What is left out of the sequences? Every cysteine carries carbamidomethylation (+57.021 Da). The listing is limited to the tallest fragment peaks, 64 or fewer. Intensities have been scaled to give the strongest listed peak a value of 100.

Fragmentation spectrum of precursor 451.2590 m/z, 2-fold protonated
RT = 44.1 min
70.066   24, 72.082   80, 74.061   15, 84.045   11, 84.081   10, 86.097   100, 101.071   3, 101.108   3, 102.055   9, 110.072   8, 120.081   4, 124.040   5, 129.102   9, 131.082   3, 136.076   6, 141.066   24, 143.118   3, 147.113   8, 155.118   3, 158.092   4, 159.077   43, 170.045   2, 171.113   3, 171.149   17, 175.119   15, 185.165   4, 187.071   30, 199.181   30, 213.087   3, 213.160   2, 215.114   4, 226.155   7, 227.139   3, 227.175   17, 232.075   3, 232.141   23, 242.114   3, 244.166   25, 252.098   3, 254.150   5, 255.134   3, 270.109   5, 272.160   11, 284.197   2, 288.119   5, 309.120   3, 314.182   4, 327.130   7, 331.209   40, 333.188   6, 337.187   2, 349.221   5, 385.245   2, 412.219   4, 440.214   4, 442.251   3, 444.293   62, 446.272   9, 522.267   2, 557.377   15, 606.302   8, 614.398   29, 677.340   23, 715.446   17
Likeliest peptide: GETGLLVGR
Confidence: 99%
Formula: C38H68N12O13 | Calculated monoisotopic mass: 900.5029 Da | Error: +0.6 ppm | Matched intensity: 72% | Protein match: long-chain-fatty-acid--CoA ligase (zgc:101540, A0A8C4EJM4) | Protein positions: 430-438
Peak labels: [(86.10, "L/I immonium"), (72.08, "V immonium"), (444.29, "y(4)+"), (159.08, "a(2)+"), (331.21, "y(3)+"), (199.18, "internal LL-CO"), (187.07, "b(2)+"), (614.40, "y(6)+"), (232.14, "y(2)+"), (227.18, "internal LL"), (715.45, "y(7)+"), (557.38, "y(5)+"), (74.06, "T immonium"), (175.12, "y(1)+"), (84.05, "E-H2O immonium"), (272.16, "internal TGL"), (102.06, "E immonium"), (327.13, "b(4)-H2O+"), (254.15, "internal TGL-H2O"), (270.11, "b(3)-H2O+"), (349.22, "y(7)-H2O++"), (288.12, "b(3)+"), (215.11, "y(2)-NH3+"), (158.09, "y(1)-NH3+"), (185.17, "internal LV-CO"), (314.18, "y(3)-NH3+"), (440.21, "b(5)-H2O+"), (442.25, "prec-H2O++"), (171.11, "internal GL"), (143.12, "internal GL-CO"), (284.20, "internal GLL"), (385.25, "internal TGLL"), (213.16, "internal LV")]

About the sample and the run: This sample is of Dicentrarchus labrax origin. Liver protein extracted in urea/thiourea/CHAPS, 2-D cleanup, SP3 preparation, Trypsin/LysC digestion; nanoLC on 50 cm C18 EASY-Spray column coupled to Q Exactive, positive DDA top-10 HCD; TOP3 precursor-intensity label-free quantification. Conditions of this sample: material: liver; time: 85 days of feeding. The peptides result from digestion with trypsin. The mass spectrometer used for acquisition was Q Exactive.